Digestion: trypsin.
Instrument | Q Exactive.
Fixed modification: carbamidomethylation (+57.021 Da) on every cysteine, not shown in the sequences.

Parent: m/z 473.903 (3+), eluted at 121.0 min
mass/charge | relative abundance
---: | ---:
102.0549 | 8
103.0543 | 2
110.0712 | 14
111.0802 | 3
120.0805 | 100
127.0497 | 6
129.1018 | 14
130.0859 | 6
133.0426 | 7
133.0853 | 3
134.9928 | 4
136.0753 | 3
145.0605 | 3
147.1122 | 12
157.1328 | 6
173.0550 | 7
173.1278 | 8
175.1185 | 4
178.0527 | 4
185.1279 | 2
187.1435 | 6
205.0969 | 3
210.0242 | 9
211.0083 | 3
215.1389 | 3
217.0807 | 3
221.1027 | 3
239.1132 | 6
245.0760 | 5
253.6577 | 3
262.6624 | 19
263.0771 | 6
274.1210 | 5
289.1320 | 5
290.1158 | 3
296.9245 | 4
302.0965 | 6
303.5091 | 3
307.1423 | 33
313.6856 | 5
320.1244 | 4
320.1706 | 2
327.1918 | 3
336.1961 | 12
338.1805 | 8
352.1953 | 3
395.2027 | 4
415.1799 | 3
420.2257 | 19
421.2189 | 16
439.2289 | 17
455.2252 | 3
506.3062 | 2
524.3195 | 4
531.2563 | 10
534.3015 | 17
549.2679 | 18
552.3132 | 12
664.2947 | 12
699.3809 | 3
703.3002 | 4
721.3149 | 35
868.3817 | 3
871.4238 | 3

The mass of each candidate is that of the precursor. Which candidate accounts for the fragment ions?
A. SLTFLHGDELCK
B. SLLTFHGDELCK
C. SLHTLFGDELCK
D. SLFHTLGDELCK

C, namely SLHTLFGDELCK.

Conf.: very high, 99%
What each peak is: y(1)+ (147.1122) | y(2)+ (307.1423) | y(3)+ (420.2257) | y(4)+ (549.2679) | y(5)+ (664.2947) | y(6)+ (721.3149) | y(7)+ (868.3817) | b(3)+ (338.1805) | b(4)+ (439.2289) | b(5)+ (552.3132) | b(6)+ (699.3809) | b(8)+ (871.4238) | y(1)-H2O+ (129.1018) | y(1)-NH3+ (130.0859) | y(2)-H2O+ (289.1320) | y(2)-NH3+ (290.1158) | y(4)-H2O+ (531.2563) | y(6)-H2O+ (703.3002) | b(3)-H2O+ (320.1706) | b(4)-H2O+ (421.2189) | b(5)-H2O+ (534.3015) | a(2)+ (173.1278) | a(5)+ (524.3195) | int. GD-CO (145.0605) | int. GD (173.0550) | int. TL-CO (187.1435) | int. FG (205.0969) | int. TL (215.1389) | int. DE-CO (217.0807) | int. HT-H2O (221.1027) | int. HT (239.1132) | int. DE (245.0760) | int. LC (274.1210) | int. GDE (302.0965) | int. FGD (320.1244) | int. LHT (352.1953) | int. GDEL (415.1799) | imm E (102.0549) | imm H (110.0712) | imm F (120.0805) | imm C(cam) (133.0426)